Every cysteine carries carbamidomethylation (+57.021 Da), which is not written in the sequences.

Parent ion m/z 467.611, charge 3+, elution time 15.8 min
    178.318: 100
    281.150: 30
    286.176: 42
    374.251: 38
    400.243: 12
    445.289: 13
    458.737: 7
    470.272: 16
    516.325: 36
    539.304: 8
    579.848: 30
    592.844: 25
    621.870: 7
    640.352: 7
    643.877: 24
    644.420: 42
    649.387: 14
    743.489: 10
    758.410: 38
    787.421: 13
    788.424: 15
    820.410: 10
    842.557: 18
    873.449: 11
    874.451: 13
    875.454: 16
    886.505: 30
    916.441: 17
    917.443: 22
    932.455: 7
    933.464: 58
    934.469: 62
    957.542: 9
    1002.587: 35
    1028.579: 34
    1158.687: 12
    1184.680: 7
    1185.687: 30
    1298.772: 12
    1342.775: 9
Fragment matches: 400.243 z3, 758.410 z6, 886.505 z7, 957.542 z8, 1028.579 z9, 1184.680 z10, 592.844 z10++, 649.387 z11++, 374.251 c3, 445.289 c4, 516.325 c5, 644.420 c6, 743.489 c7, 842.557 c8, 1002.587 c9, 1158.687 c10, 579.848 c10++, 643.877 c11++, 1185.687 z10+H, 1298.772 z11+H
Candidate: SLRAAKVVCRQL
Confidence: 99%
Mods: only the fixed ones; Molecular formula: C59H109N21O16S; Bond coverage: 11 of 11

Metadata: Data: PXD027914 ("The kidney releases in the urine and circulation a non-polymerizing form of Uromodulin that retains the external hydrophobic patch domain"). The sample analysed here came from Homo sapiens. Sample conditions: method: Orbitrap Fusion Lumos, chymotrypsin digest, EThcD. The enzyme used for digestion was chymotrypsin. Ions fragmented via EThcD.